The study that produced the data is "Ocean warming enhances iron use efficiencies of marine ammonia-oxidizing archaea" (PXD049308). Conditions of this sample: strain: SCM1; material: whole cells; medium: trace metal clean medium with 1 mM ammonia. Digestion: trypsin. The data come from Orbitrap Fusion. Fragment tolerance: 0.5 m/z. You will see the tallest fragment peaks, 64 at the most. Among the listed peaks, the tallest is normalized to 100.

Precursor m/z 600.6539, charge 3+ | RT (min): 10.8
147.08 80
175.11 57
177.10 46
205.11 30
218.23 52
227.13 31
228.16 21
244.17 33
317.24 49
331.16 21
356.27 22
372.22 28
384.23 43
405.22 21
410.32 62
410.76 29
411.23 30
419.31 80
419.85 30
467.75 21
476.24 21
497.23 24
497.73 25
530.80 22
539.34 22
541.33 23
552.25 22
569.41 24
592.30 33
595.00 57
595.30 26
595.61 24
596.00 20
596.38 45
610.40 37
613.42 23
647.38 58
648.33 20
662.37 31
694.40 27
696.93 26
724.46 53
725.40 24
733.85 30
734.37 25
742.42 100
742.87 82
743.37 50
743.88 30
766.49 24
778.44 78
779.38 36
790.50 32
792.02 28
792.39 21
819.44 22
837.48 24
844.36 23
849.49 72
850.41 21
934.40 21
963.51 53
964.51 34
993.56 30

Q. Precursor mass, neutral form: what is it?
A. From (m/z − 1.00728) × 3 we get 1798.940 Da.

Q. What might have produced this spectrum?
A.
- INRPDKLNAMNTDVAK	0.99

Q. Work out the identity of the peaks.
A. y1 (147.08) | y2 (218.23) | y3 (317.24) | a3 (356.27) | b3 (384.23) | b7^2 (419.31) | b8^2 (476.24) | b15^3 (552.25) | p-H2O^3 (595.00) | b5 (596.38) | y6 (647.38) | y6 13C (648.33) | b6 (724.46) | b6 13C (725.40) | b13^2 (742.42) | y7 (778.44) | y7 13C (779.38) | b14^2 (792.02) | b7 (837.48) | y15^2 (844.36) | y8 (849.49) | y8 13C (850.41) | y9 (963.51) | y9 13C (964.51)

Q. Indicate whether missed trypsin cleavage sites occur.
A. 1 in total, after K6.

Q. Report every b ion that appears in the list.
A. b3, b5, b6, b7, b8, b13, b14 and b15.